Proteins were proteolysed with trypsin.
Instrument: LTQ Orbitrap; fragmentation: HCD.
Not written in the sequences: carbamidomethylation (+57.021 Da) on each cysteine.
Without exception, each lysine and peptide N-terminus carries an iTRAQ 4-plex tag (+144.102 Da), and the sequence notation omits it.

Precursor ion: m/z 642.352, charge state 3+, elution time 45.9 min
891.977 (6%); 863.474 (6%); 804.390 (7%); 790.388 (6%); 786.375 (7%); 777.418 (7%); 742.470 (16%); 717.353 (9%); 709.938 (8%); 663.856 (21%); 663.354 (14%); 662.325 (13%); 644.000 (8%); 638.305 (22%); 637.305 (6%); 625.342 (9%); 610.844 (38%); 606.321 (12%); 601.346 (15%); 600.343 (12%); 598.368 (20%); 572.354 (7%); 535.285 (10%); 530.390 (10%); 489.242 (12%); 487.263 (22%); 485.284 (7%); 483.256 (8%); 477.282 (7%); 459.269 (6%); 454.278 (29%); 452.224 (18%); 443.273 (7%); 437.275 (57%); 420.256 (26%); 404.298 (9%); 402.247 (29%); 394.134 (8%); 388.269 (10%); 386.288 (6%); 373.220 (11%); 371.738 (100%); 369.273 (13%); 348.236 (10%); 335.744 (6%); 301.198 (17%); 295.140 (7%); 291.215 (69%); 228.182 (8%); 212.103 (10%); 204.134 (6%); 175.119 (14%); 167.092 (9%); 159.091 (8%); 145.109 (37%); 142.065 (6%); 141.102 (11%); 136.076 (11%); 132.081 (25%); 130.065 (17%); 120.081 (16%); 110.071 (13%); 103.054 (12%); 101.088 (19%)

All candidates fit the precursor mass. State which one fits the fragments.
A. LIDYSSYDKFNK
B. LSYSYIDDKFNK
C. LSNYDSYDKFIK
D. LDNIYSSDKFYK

LDNIYSSDKFYK (D). Matched ions (b and y): 1 for A, 1 for B, 3 for C and 8 for D.

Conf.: very strong
Assignments: 291.215 -> y1 | 454.278 -> y2 | 601.346 -> y3 | 437.275 -> y4(2+) | 663.354 -> y8(2+) | 373.220 -> b2 | 487.263 -> b3 | 600.343 -> b4 | 459.269 -> a3 | 572.354 -> a4 | 120.081 -> Imm-F | 136.076 -> Imm-Y | 145.109 -> whole tag | 663.856 -> y8(2+) isotope